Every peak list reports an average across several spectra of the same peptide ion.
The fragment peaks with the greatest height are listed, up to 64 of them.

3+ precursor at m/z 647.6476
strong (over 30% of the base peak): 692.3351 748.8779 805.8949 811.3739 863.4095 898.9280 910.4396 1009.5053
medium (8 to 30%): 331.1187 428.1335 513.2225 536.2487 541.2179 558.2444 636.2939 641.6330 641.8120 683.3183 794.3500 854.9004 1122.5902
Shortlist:
1. GSADNITC[+57.0215]IVVQFHHDK | very strong, 99%
Modified residues: carbamidomethylation on C8; Explained intensity: 96%
Ion assignments: {"536.2487": "y4", "683.3183": "y5", "811.3739": "y6", "910.4396": "y7", "1009.5053": "y8", "1122.5902": "y9", "641.8120": "y10^2+", "692.3351": "y11^2+", "748.8779": "y12^2+", "805.8949": "y13^2+", "863.4095": "y14^2+", "898.9280": "y15^2+", "331.1187": "b4", "558.2444": "b6", "794.3500": "y6-NH3", "854.9004": "y14-NH3^2+", "428.1335": "b5-NH3", "541.2179": "b6-NH3", "641.6330": "prec-H2O^3+"}

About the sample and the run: Taxonomy: Zea mays. MS2 fragmentation method: CID.